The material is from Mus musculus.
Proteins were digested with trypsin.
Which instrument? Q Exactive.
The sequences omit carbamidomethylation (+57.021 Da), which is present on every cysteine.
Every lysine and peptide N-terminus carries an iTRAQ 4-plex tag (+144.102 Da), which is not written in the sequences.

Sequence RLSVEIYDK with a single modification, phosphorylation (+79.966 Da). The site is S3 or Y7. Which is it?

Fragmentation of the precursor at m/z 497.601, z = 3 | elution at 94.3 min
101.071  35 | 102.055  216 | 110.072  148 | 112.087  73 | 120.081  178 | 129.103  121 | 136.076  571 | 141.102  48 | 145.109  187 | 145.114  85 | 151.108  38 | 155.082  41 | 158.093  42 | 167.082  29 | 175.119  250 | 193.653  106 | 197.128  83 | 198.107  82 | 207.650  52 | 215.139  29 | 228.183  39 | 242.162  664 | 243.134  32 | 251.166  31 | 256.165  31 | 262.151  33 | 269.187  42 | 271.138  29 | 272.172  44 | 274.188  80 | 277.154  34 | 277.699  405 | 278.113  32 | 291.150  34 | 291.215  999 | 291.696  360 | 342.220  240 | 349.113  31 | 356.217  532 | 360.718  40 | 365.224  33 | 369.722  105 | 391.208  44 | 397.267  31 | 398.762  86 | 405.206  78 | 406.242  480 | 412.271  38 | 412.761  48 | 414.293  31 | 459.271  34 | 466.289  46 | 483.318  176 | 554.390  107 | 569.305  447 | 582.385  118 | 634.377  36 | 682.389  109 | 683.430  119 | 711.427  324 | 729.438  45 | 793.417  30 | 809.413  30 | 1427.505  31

The residue carrying it is S3: RLS[+79.9663]VEIYDK. Agreement with b5^2 at 405.206, y3 at 569.305 and y4 at 682.389 is found for S3 but not for Y7.

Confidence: high, 99%
Fragment matches:
immonium E 102.055
immonium R-NH3 112.087
immonium Y 136.076
tag ion 145.109
b1^2 151.108
b2^2 207.650
internal EI-CO 215.139
b3-H3PO4^2 242.162
internal EI 243.134
y1-NH3 274.188
internal IY 277.154
b3^2 291.150
y1 291.215
b4-H3PO4^2 291.696
b5-H3PO4^2 356.217
b2-NH3 397.267
b5^2 405.206
y2 406.242
b6-H3PO4^2 412.761
b2 414.293
b3-H3PO4 483.318
y3 569.305
b4-H3PO4 582.385
y4 682.389
b5-H3PO4 711.427
y5-H2O 793.417
b5 809.413